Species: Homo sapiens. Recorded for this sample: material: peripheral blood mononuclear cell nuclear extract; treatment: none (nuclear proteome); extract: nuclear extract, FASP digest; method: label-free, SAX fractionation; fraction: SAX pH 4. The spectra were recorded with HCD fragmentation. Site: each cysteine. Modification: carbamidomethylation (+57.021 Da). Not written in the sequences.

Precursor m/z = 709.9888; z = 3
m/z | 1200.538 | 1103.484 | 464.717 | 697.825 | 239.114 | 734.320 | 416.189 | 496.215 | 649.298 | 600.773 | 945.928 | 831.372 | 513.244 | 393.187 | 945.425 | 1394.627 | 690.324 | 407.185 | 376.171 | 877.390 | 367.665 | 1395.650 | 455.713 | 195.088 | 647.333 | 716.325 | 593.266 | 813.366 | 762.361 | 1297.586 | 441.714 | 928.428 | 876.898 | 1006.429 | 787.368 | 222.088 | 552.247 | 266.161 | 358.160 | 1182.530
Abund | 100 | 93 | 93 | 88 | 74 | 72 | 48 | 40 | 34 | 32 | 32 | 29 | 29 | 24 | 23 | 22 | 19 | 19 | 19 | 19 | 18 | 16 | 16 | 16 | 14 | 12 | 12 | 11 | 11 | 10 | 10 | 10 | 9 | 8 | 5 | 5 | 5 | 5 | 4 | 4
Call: THHKDDPPPPEDDENKEK (prob. 0.99)
Molecular formula: C89H134N26O35
Theoretical neutral mass: 2126.9505 Da
Error: -2.8 ppm
Explained intensity: 89%
Taxon: Homo sapiens
Precursor neutral mass: 2126.945 Da
Residues the ladder does not order: T1-H2, K4-D6, E14-K18
Ions assigned: {"y(10)": 1200.538, "y(9)": 1103.484, "b(8)^2": 464.717, "y(12)^2": 697.825, "b(2)": 239.114, "b(6)": 734.320, "b(7)^2": 416.189, "internal HKDD": 496.215, "y(11)^2": 649.298, "y(10)^2": 600.773, "y(16)^2 iso1": 945.928, "b(7)": 831.372, "b(9)^2": 513.244, "y(16)^2": 945.425, "y(12)": 1394.627, "b(7)-H2O^2": 407.185, "b(3)": 376.171, "y(7)": 877.390, "b(6)^2": 367.665, "b(8)-H2O^2": 455.713, "y(5)": 647.333, "b(7)-H2O": 813.366, "y(6)": 762.361, "y(11)": 1297.586, "b(8)": 928.428, "y(15)^2": 876.898, "y(8)": 1006.429, "y(9)^2": 552.247, "internal HK": 266.161, "b(3)-H2O": 358.160, "y(10)-H2O": 1182.530}